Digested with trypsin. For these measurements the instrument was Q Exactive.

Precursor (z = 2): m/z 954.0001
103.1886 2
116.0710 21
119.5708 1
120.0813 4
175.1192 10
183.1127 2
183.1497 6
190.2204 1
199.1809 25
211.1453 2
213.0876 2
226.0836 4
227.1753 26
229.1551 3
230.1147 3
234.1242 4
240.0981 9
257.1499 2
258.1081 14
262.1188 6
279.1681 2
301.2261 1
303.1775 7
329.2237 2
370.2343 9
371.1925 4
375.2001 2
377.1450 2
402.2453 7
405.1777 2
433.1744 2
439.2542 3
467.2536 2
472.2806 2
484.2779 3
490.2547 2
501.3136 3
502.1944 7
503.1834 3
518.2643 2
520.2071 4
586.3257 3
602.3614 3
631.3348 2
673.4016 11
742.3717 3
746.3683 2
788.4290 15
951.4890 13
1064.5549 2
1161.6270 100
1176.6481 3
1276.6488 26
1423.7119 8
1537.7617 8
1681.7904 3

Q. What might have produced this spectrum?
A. ILE[Methyl]NFDPIYDATVVQR
Conf.: 90%

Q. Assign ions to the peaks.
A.
120.0813 → imm. F
175.1192 → y1
183.1497 → PI-CO internal
199.1809 → a2
211.1453 → PI internal
213.0876 → DP internal
227.1753 → b2
229.1551 → LE[Methyl]-CO internal
230.1147 → E[Methyl]N-CO internal
234.1242 → NF-CO internal
240.0981 → E[Methyl]N-H2O internal
257.1499 → LE[Methyl] internal
258.1081 → E[Methyl]N internal
262.1188 → NF internal
303.1775 → y2
370.2343 → b3
371.1925 → LE[Methyl]N internal
377.1450 → NFD internal
402.2453 → y3
405.1777 → E[Methyl]NF internal
467.2536 → b4-NH3
484.2779 → b4
501.3136 → y4
518.2643 → LE[Methyl]NF internal
520.2071 → E[Methyl]NFD internal
602.3614 → y5
631.3348 → b5
673.4016 → y6
746.3683 → b6
788.4290 → y7
951.4890 → y8
1161.6270 → y10
1276.6488 → y11
1423.7119 → y12
1537.7617 → y13